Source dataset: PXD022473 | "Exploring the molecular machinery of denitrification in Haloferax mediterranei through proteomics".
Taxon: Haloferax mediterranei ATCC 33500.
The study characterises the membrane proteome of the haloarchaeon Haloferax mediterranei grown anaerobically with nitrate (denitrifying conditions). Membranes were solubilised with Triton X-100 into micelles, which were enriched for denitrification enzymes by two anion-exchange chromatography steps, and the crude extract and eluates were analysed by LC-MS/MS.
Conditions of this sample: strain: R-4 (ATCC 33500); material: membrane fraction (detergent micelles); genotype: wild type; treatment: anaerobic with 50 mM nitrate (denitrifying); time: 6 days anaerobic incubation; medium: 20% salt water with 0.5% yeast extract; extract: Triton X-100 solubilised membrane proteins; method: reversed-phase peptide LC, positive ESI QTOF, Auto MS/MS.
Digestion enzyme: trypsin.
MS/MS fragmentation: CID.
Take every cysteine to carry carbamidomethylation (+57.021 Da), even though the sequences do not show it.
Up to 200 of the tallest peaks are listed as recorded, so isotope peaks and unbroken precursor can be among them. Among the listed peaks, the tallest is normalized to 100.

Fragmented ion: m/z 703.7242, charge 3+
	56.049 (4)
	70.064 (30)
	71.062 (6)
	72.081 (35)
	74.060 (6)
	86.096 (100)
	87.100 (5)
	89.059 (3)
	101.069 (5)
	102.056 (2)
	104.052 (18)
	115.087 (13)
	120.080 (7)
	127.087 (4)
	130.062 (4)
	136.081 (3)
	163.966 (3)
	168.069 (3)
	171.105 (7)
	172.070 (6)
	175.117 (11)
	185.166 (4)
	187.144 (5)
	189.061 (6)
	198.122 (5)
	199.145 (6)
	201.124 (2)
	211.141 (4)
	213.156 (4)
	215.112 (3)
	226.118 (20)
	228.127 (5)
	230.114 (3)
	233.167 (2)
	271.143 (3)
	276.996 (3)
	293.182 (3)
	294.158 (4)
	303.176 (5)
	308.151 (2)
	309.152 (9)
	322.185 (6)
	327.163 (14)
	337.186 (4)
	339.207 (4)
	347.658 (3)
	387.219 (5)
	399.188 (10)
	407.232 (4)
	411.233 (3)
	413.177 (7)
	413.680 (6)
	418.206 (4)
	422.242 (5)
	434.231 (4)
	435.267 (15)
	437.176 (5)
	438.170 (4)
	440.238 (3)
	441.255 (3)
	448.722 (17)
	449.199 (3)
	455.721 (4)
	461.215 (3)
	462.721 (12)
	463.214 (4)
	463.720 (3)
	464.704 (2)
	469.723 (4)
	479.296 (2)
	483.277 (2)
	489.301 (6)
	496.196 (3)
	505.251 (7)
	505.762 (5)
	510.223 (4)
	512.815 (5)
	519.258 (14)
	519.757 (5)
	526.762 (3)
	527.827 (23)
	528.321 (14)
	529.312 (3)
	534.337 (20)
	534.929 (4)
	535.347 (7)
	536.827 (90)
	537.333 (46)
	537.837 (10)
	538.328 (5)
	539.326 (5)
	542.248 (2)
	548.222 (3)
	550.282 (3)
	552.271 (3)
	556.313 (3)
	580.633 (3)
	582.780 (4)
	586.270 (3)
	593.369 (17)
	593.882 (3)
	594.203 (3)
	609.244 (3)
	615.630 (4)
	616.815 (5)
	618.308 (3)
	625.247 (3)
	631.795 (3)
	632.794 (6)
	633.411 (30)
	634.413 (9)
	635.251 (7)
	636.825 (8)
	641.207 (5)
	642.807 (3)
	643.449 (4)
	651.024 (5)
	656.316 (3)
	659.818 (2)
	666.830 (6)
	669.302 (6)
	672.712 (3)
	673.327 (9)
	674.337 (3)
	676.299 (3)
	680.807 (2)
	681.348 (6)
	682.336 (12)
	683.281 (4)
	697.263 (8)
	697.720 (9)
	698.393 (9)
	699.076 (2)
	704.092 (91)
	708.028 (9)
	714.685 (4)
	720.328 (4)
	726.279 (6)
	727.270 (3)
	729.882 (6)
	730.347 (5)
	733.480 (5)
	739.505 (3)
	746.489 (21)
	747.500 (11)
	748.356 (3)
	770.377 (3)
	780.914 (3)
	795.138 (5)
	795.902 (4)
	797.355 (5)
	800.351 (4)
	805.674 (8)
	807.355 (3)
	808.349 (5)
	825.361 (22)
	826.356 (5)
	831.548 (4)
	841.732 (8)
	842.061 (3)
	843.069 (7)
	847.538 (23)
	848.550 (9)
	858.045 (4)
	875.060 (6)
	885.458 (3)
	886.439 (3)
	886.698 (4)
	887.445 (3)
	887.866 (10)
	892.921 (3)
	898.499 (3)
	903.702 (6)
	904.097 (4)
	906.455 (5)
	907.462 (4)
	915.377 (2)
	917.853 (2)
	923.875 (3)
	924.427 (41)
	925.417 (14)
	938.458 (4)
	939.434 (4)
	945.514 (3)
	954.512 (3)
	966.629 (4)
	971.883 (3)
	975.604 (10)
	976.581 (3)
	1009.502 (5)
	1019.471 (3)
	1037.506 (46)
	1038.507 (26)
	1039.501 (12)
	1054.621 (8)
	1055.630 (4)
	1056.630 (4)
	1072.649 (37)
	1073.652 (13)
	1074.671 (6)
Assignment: MGPSHDTVVLPQTLVVLFR
Assignment confidence: confident, 99%
Not ruled out: nothing close
Modified residues: none | Precursor mass error: +2.6 ppm | Share of listed intensity explained: 55% | Residues whose order the peaks leave open: M1-H5
Fragment ions: imm(P) at 70.06; imm(V) at 72.08; imm(T) at 74.06; imm(L/I) at 86.10; imm(L/I) isotope at 87.10; imm(M) at 104.05; imm(F) at 120.08; y1 at 175.12; int. PQ-CO at 198.12; int. VV at 199.15; int. TV at 201.12; int. PQ at 226.12; int. QT at 230.11; y2 at 322.19; int. PQT at 327.16; b8++ at 413.18; b8++ isotope at 413.68; y3 at 435.27; int. PSHD at 437.18; b9++ at 462.72; y8-H2O++ at 479.30; b5 at 510.22; b10++ at 519.26; b10++ isotope at 519.76; y9-H2O++ at 527.83; y9-NH3++ at 528.32; y4 at 534.34; y9++ at 536.83; y9++ isotope at 537.33; y9++ 2nd isotope at 537.84; y10++ at 593.37; b6 at 625.25; y5 at 633.41; y5 isotope at 634.41; b13-H2O++ at 673.33; b13++ at 682.34; precursor-H2O+++ at 697.72; b7 at 726.28; b14-H2O++ at 729.88; y6 at 746.49; a8 at 797.36; b8-H2O at 807.36; b8 at 825.36; y7 at 847.54; b9 at 924.43; y8 at 975.60; b10 at 1037.51; b10 isotope at 1038.51; b10 2nd isotope at 1039.50; y9-H2O at 1054.62; y9-H2O isotope at 1055.63; y9-H2O 2nd isotope at 1056.63; y9 at 1072.65; y9 isotope at 1073.65